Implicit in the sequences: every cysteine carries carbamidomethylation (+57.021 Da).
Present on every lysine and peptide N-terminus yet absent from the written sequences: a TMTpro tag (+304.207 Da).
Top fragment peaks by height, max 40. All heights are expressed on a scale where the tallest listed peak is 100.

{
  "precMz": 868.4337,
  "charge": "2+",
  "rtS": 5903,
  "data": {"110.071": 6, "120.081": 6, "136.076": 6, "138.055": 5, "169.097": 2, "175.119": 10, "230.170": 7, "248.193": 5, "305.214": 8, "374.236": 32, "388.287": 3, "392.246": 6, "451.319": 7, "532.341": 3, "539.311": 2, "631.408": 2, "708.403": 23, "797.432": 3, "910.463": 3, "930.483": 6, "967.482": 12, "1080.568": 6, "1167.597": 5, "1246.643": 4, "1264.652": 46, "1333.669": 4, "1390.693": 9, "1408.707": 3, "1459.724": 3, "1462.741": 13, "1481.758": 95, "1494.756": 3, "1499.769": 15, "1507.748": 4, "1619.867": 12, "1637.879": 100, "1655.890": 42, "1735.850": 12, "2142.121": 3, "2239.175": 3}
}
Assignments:
  175.119 y1
  708.403 y6
  910.463 y8
  967.482 y9
  1080.568 y10
  1167.597 y11
  1264.652 y12
  1246.643 y12-H2O
  930.483 b7-H3PO4
  1735.850 p
  120.081 immonium F
  305.214 whole tag
Ranking: {"S[Phospho]PSLGSDLTFATR": "99%"}
Calculated monoisotopic mass: 1734.8514 Da
Cleavages seen: 7 of 12
Source protein: Beta-2-syntrophin (Sntb2, D3ZMX6)
Protein positions: 418-430
Observed mass: 1734.853 Da
Residues the ladder does not order: S6-D7, L8-T12

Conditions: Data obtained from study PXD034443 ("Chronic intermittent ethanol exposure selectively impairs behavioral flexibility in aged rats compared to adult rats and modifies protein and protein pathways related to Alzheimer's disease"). Sample: Rattus norvegicus. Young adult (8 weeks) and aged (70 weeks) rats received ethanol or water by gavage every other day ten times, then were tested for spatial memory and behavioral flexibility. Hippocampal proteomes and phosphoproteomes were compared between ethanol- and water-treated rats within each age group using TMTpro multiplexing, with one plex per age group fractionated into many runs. Enzyme: trypsin. Spectra from Q Exactive HF.